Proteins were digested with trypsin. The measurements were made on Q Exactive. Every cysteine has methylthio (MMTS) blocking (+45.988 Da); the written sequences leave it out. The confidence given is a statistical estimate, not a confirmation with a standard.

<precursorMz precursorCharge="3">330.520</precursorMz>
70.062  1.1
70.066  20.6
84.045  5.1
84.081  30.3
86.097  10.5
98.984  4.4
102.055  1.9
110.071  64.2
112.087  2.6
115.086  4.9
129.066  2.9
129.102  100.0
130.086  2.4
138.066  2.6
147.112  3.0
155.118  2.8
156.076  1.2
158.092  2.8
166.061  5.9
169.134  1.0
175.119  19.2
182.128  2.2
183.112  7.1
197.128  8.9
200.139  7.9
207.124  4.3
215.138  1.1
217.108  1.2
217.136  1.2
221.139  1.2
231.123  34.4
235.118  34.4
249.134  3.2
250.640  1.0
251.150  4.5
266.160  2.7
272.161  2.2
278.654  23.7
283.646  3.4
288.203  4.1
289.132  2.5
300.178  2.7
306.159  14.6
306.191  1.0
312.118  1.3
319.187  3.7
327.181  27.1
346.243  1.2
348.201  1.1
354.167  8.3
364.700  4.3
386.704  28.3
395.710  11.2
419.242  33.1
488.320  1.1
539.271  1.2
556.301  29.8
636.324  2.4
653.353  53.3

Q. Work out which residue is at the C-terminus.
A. R = arginine.

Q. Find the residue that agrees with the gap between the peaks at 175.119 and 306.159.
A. The gap comes to 131.040. The residue that fits is methionine (M), residue mass 131.040.

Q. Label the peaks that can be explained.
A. 175.119 = y1, 306.159 = y2, 419.242 = y3, 556.301 = y4, 278.654 = y4^2, 653.353 = y5, 327.181 = y5^2, 395.710 = y6^2, 200.139 = b2, 158.092 = y1-NH3, 289.132 = y2-NH3, 539.271 = y4-NH3, 636.324 = y5-NH3, 182.128 = b2-H2O, 183.112 = b2-NH3, 319.187 = b3-H2O, 207.124 = internal-HP-CO, 235.118 = internal-HP, 251.150 = internal-HL, 266.160 = internal-KH, 348.201 = internal-PHL, 70.066 = imm P, 84.081 = imm K-NH3, 86.097 = imm L/I, 110.071 = imm H, 112.087 = imm R-NH3

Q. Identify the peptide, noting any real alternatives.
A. AKHPHLMR (confidence 99%)

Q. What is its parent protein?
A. Elongation factor 1-gamma 2 (TEF4, P36008), residues 180 to 187.

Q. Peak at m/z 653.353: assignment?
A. m/z 653.353: y5, the last 5 residues (PHLMR), charge 1+.

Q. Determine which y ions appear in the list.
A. y1, y2, y3, y4, y5 and y6.